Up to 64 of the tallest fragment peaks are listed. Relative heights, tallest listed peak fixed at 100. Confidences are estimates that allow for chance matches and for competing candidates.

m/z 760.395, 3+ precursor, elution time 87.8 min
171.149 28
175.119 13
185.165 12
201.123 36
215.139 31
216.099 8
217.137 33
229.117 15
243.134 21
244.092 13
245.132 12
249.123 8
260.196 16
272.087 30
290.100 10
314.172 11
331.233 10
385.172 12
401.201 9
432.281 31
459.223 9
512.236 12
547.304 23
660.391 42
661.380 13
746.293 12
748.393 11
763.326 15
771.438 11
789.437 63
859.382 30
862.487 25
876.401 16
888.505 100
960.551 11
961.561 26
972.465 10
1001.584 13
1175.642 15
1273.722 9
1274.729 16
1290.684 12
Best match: LENENYLISDSLVELDTALK
Match confidence: 0.99
Modifications: none
Elemental formula: C100H163N23O37
Calculated mass: 2278.1580 Da
Matched intensity: 68%
Order not fixed by the main ion series: L1-E2, N3-Y6, S9-S11, L19-K20
Assigned peaks: 888.51 (y(8)) | 789.44 (y(7)) | 660.39 (y(6)) | 201.12 (internal IS) | 432.28 (y(4)) | 215.14 (a(2)) | 272.09 (internal SDS-H2O) | 859.38 (b(7)-NH3) | 547.30 (y(5)) | 243.13 (b(2)) | 260.20 (y(2)) | 876.40 (b(7)) | 229.12 (internal VE) | 763.33 (b(6)) | 1001.58 (y(9)) | 244.09 (internal EN) | 746.29 (b(6)-NH3) | 1290.68 (y(12)) | 771.44 (y(7)-H2O) | 290.10 (internal SDS) | 972.47 (b(8)-NH3) | 331.23 (y(3)) | 401.20 (internal LDTA) | 216.10 (internal EN-CO)

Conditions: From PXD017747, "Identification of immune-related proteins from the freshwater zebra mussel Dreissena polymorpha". Origin (species): Dreissena polymorpha. Digestion of the proteins employed trypsin. The instrument used was Q Exactive HF.